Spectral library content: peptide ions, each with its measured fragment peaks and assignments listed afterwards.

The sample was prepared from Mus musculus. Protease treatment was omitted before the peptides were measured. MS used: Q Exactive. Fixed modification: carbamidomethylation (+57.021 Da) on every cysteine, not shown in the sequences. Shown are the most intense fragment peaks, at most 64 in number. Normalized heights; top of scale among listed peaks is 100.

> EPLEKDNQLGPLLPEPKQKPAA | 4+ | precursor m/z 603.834
-----
101.0689 : 5%
102.0549 : 5% a1+
110.0714 : 5%
120.0807 : 9%
127.0862 : 5% GP-CO internal
129.1019 : 14%
136.0752 : 18%
155.0808 : 9% GP internal
169.0964 : 4% PA internal
175.1185 : 3%
181.0965 : 6%
183.1486 : 10% PL-CO internal
199.1067 : 4% a2+
209.0913 : 14% b2-H2O+
211.1432 : 16% PL internal
226.1541 : 5% PK internal
227.1016 : 6% b2+
240.1695 : 4%
243.1326 : 7% LE internal
258.1437 : 15% y3+
268.1647 : 23% LGP internal
294.1802 : 8%
324.2271 : 7% PLL internal
353.2532 : 14%
381.2479 : 10% LGPL internal
386.2388 : 3% y4+
438.1573 : 6%
451.2175 : 5% b4-H2O+
482.3085 : 8% PKQK internal
486.2286 : 3% KDNQ internal
551.2408 : 7%
580.3055 : 4% PEPKQ internal
615.2697 : 5%
617.3229 : 13%
664.3003 : 4%
676.3175 : 3%
683.3389 : 4%
694.3357 : 8% b6-H2O+
708.0118 : 5%
708.4050 : 13% PEPKQK internal
711.3326 : 5%
729.9395 : 6% y14++
730.4216 : 7%
739.4447 : 34% y7+
777.3828 : 3%
790.3741 : 5%
808.3807 : 22% b7-H2O+
825.4065 : 13%
826.3995 : 4% b7+
845.3445 : 4%
876.4926 : 5%
919.4131 : 14%
936.4368 : 48% b8-H2O+
965.5381 : 100% y9+
1078.6201 : 30% y10+
1088.6486 : 3%
1191.7092 : 10% y11+
1205.6267 : 12%
1207.6011 : 13%
1288.7573 : 69% y12+
1345.7815 : 73% y13+
2104.0117 : 10%
2285.0645 : 10%
2287.1084 : 6%
-----
Match confidence: 99%

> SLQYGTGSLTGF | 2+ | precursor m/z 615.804
-----
101.0703 : 33% Imm-Q
110.0717 : 25%
113.0708 : 3%
116.0707 : 3%
120.0809 : 97% Imm-F
129.1021 : 54%
130.0650 : 4%
131.0817 : 8% GT-CO internal
132.1021 : 10%
136.0758 : 37% Imm-Y
141.0659 : 3% GT-H2O internal
143.1181 : 3%
155.0815 : 3%
159.0767 : 23% GT internal
159.0919 : 13%
166.0861 : 100% y1+
171.1127 : 3%
173.1281 : 48% a2+
177.1023 : 24%
183.1484 : 3%
187.1449 : 3% LT-CO internal
197.1287 : 3% LT-H2O internal
201.1232 : 32% b2+
203.1027 : 6%
207.0989 : 12%
212.1042 : 3%
215.1393 : 11% LT internal
217.1327 : 4%
223.1075 : 76% y2+
226.1189 : 3%
240.1338 : 7%
242.1509 : 3% LQ internal
324.1546 : 20% y3+
329.1805 : 28% b3+
341.1828 : 7%
359.0644 : 3%
359.1914 : 4% TGSL internal
398.2037 : 6%
413.2448 : 3%
472.1824 : 4%
489.1964 : 3%
499.2510 : 12%
517.2554 : 5%
543.2517 : 6%
550.2694 : 7%
581.2943 : 6% y6+
583.7827 : 6%
611.7783 : 4%
613.8275 : 4%
632.3046 : 4% b6-H2O+
662.3241 : 5%
732.2648 : 4%
742.4119 : 6%
773.3567 : 5%
776.3511 : 5% b8-H2O+
778.7323 : 4%
792.8883 : 8%
793.4097 : 5%
807.3926 : 6%
871.4435 : 4%
931.9526 : 5%
1003.5306 : 7%
1005.5597 : 5%
1029.4983 : 5%
-----
Match confidence: 99%

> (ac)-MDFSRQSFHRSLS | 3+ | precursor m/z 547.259
-----
101.0693 : 1% Imm-Q
102.0550 : 1%
104.0531 : 13% Imm-M
106.0499 : 2% y1+
110.0713 : 6% Imm-H
116.0705 : 1%
120.0807 : 12% Imm-F
129.1020 : 10%
130.0495 : 1%
133.0428 : 2%
136.0754 : 12%
146.0630 : 17% a1+
147.1123 : 1%
173.1275 : 1%
174.0578 : 10% b1+
175.1184 : 2%
201.1223 : 2% y2-H2O+
235.1062 : 2% FS internal
289.0853 : 2% b2+
438.1570 : 6%
462.2669 : 1% y4+
551.2388 : 3%
558.7689 : 1%
581.2775 : 2%
594.3037 : 1% y10-NH3++
599.3247 : 7% y5+
607.2911 : 1%
635.3314 : 1%
651.3149 : 1%
654.3275 : 1%
657.3189 : 1%
659.3225 : 1%
667.3387 : 3% y11-H2O++
706.3399 : 1%
721.3380 : 1%
724.8566 : 3% y12-H2O++
746.3959 : 2% y6+
754.3707 : 2%
833.4199 : 1% y7+
879.4877 : 1%
894.3743 : 1% b7+
961.4798 : 1% y8+
966.6188 : 1%
1117.5640 : 4%
1144.5331 : 2%
1204.6140 : 15% y10+
1231.5516 : 3%
1334.6514 : 6% y11-NH3+
1345.6443 : 3%
1351.6844 : 35% y11+
1361.6576 : 4%
1379.6791 : 3%
1431.6650 : 2%
1449.6901 : 13% y12-NH3+
1466.7097 : 100% y12+
1506.7224 : 2%
1621.7399 : 3%
1637.9451 : 6%
1639.7377 : 23%
1641.2985 : 2%
1682.8077 : 4%
-----
Match confidence: 99%